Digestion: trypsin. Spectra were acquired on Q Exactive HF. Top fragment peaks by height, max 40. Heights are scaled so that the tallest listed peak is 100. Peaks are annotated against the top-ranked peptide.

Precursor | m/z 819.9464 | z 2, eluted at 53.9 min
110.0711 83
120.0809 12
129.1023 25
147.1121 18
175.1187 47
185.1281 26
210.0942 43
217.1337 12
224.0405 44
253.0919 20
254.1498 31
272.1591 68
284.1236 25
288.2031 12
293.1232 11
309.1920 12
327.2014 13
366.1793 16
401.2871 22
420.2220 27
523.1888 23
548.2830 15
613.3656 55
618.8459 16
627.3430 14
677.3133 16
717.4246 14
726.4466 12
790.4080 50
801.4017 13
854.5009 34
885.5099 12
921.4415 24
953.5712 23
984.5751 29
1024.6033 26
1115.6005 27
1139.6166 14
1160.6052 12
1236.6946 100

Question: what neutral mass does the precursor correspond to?
Result 1637.878 Da; calc: (m/z − 1.00728) × 2.

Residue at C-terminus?
That is arginine (R).

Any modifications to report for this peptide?
Negative.

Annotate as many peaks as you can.
175.1187 y1
288.2031 y2
401.2871 y3
613.3656 y5
726.4466 y6
854.5009 y7
953.5712 y8
1024.6033 y9
1236.6946 y11
618.8459 y11++
185.1281 b2
272.1591 b3
254.1498 b3-H2O
284.1236 PDA internal

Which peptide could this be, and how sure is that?
IASMPDAVQIPDLLR
How sure: 99%
Next best: none close

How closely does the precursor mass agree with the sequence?
The m/z should be 819.9478 in theory, so the error is -1.7 ppm.

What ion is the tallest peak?
m/z 1236.6946 = y11; the last 11 residues (PDAVQIPDLLR), charge 1+.

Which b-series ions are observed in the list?
b2 and b3.